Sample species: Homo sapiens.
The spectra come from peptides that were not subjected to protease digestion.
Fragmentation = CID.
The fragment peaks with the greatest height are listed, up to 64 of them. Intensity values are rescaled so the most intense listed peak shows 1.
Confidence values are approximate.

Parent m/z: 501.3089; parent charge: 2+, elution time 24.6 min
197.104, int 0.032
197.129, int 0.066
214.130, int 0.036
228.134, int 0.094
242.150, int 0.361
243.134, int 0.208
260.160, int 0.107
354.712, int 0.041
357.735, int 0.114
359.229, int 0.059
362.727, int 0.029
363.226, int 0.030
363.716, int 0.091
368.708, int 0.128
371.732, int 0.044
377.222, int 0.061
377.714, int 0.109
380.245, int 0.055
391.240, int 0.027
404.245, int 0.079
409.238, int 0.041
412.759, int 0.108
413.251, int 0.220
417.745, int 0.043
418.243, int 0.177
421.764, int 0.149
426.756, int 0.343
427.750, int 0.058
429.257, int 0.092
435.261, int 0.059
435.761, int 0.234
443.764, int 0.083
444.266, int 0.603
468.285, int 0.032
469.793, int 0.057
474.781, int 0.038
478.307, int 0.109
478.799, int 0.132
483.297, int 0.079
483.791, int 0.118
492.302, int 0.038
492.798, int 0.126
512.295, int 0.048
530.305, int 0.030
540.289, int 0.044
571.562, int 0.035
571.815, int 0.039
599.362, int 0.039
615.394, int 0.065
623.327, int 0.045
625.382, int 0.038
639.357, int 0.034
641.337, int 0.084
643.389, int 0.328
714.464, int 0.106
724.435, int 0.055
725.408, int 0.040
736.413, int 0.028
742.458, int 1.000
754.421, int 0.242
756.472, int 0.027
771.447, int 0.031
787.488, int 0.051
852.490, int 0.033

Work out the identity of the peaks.
y2: 260.160
y3: 359.229
b2: 214.130
b4: 429.257
b5: 530.305
b6: 643.389
b7: 742.458
b7(2+): 371.732
b8(2+): 435.761
y2-18: 242.150
y2-17: 243.134
b2-17: 197.104
b5-18: 512.295
b6-18: 625.382
b7-18(2+): 362.727
b8-18(2+): 426.756
a6: 615.394
a7: 714.464
prec-18(2+): 492.302
prec-17(2+): 492.798
int(VQ): 228.134

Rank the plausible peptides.
* GRSKTIVQL - 0.99

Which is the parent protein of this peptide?
Microtubule-actin cross-linking factor 1, isoforms 1/2/3/4/5 (MACF1, Q9UPN3), residues 850 to 858.

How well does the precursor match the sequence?
theoretical_mz=501.3087; error=+0.3 ppm.

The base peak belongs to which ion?
m/z 742.458 = b7; the first 7 residues (GRSKTIV), charge 1+.